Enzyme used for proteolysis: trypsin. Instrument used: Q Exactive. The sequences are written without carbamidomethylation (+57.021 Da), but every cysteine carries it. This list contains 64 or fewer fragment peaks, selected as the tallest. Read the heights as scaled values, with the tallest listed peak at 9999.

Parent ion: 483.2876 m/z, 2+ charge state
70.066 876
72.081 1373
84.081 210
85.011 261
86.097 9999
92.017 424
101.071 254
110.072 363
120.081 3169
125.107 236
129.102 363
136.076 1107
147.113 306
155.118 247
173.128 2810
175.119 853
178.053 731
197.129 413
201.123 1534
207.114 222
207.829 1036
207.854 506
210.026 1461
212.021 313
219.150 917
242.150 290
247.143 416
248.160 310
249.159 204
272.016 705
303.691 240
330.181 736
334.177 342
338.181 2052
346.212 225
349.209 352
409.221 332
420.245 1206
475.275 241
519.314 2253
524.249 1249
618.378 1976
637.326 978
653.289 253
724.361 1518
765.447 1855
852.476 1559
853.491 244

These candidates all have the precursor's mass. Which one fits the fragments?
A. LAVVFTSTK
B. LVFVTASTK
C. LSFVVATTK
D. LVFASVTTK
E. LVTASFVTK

C

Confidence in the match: 0.99
Assigned peaks: y1 (147.113), y2 (248.160), y3 (349.209), y4 (420.245), y5 (519.314), y6 (618.378), y7 (765.447), y8 (852.476), b2 (201.123), y1-H2O (129.102), b3-H2O (330.181), a2 (173.128), internal-FV-CO (219.150), internal-FV (247.143), internal-SFV (334.177), internal-FVV (346.212), immonium V (72.081), immonium K-NH3 (84.081), immonium L/I (86.097), immonium F (120.081)